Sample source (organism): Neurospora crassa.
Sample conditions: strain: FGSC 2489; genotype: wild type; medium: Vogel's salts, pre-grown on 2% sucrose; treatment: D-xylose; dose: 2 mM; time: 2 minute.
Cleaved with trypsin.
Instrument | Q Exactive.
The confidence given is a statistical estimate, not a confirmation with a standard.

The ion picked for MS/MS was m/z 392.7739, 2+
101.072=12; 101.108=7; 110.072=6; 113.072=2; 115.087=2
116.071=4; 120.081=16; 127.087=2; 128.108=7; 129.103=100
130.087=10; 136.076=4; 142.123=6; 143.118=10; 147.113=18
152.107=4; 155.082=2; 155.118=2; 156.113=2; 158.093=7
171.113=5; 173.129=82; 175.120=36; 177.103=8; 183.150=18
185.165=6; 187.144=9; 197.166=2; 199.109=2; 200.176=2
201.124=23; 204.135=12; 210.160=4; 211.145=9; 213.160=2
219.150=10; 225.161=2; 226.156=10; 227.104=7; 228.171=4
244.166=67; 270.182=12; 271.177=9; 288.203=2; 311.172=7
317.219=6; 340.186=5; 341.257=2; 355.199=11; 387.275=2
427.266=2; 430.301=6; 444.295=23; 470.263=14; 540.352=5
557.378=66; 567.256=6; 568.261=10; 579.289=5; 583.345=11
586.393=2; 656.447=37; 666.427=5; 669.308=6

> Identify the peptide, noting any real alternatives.
KVIGVLR, 0.99

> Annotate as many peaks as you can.
557.378: y5; 656.447: y6; 175.120: y1; 444.295: y4; 270.182: internal VIG; 271.177: y2-NH3; 211.145: b2-NH3; 158.093: y1-NH3; 101.108: a1; 540.352: y5-NH3; 210.160: b2-H2O; 228.171: b2; 288.203: y2; 427.266: y4-NH3; 341.257: b3; 200.176: a2; 387.275: y3

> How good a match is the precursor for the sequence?
A theoretical m/z of 392.7738 puts the error at +0.2 ppm.

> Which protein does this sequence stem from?
Small nuclear ribonucleoprotein G (NCU09880, Q7S234), residues 25 to 31.

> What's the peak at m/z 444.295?
That's y4 at m/z 444.295, in other words the last 4 residues (GVLR), charge 1+.